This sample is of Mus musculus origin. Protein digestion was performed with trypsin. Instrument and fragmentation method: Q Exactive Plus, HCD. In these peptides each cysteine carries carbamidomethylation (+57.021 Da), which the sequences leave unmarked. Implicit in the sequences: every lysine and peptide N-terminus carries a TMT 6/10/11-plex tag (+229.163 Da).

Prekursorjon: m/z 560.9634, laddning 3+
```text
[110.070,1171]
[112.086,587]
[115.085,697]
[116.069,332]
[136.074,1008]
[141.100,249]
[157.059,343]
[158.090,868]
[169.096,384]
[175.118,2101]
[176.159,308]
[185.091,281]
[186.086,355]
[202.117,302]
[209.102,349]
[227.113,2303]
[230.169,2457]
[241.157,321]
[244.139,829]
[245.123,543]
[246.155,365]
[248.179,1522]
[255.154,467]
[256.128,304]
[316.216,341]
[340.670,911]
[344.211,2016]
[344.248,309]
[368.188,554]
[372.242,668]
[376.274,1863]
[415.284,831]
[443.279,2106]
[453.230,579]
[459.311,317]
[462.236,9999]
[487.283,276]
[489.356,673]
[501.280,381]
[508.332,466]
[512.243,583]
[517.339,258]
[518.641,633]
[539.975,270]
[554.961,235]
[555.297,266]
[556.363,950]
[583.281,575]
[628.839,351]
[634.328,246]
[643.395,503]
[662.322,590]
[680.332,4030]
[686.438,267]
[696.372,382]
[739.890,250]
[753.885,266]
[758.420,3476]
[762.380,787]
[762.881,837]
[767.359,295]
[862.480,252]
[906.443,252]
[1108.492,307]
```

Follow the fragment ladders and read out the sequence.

The precursor at m/z 560.9634, charge 3+, has a neutral mass of 1679.868 Da.

y-ion ladder, read starting at the C-terminus, from H2O plus a proton (19.018):
y1 175.118: +156.100 = R
y? 512.243: +337.125 = a stretch of undetermined residues
y? 583.281: +71.038 = A
y? 680.332: +97.051 = P
What is left from the last y ion to MH+: 1000.54 = a stretch of undetermined residues

The b-ion series, read from the N-terminus, with a start of 1.007 (one proton):
b1 344.211: +343.204 = N with the terminal +229.16
b2 443.279: +99.068 = V
b3 556.363: +113.084 = L/I
b4 643.395: +87.032 = S
b5 758.420: +115.025 = D

From b 758.420, y 680.332 and the neutral mass: 243.13 = a gap, perhaps R + S

These singly charged ions give only part of the sequence: NVLSD(243.13 Da)PA(337.125 Da)R. Each L may be isoleucine.

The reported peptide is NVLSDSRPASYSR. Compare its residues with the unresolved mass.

243.13: SR, 243.133 by calculation
337.125: SYS, 337.127 by calculation
Its calculated mass is 1679.879 Da, and the precursor gives 1679.868.

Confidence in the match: 99%
Peak annotations: 112.09 -> Imm-R-NH3, 136.07 -> Imm-Y, 141.10 -> int. PA-CO, 158.09 -> y1-NH3, 169.10 -> int. PA, 175.12 -> y1, 230.17 -> intact tag, 244.14 -> y2-H2O, 245.12 -> y2-NH3, 256.13 -> int. PAS, 316.22 -> a1, 340.67 -> y6^2, 344.21 -> b1, 415.28 -> a2, 443.28 -> b2, 453.23 -> y8-H2O^2, 462.24 -> y8^2, 501.28 -> b7^2, 512.24 -> y4, 554.96 -> parent-H2O^3, 555.30 -> parent-H2O^3 iso1, 556.36 -> b3, 583.28 -> y5, 628.84 -> b10^2, 643.40 -> b4, 662.32 -> y6-H2O, 680.33 -> y6, 753.89 -> b12^2, 758.42 -> b5, 906.44 -> y8-NH3, 1108.49 -> y10-NH3